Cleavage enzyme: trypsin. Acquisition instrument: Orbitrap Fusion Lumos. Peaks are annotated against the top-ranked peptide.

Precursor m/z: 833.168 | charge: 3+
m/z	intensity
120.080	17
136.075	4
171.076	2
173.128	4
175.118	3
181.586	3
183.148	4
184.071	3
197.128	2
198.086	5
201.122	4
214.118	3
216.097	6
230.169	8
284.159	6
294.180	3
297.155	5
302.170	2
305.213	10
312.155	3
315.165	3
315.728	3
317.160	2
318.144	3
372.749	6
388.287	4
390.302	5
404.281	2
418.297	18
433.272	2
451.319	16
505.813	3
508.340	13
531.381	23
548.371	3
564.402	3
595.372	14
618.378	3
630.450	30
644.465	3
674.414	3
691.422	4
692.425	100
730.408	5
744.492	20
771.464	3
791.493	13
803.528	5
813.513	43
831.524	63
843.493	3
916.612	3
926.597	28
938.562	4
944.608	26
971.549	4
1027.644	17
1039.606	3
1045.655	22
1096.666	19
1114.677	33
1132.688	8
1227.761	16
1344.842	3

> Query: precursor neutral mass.
Neutral mass: 2496.482 Da; formula: (m/z − 1.00728) × 3.

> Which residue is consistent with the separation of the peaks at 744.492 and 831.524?
The distance between the peaks is 87.032, which fits the residue mass of serine (S), 87.032.

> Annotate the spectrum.
  451.32 y1+
  508.34 y2+
  595.37 y3+
  692.43 y4+
  791.49 y5+
  938.56 y6+
  1039.61 y7+
  418.30 b1+
  531.38 b2+
  630.45 b3+
  744.49 b4+
  831.52 b5+
  944.61 b6+
  1045.66 b7+
  1132.69 b8+
  1344.84 b10+
  674.41 y4-H2O+
  813.51 b5-H2O+
  926.60 b6-H2O+
  1027.64 b7-H2O+
  1114.68 b8-H2O+
  1227.76 b9-H2O+
  390.30 a1+
  803.53 a5+
  916.61 a6+
  173.13 int. SI-CO
  197.13 int. VP
  198.09 int. NT-H2O
  201.12 int. SI
  214.12 int. VN
  216.10 int. NT
  284.16 int. VPS
  297.16 int. NSI-H2O
  302.17 int. SIT
  315.17 int. NSI
  120.08 immonium F
  305.21 tag ion

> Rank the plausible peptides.
(tmtpro)-ILVNSITSLVNTFVPSGK(tmtpro)
Assignment confidence: high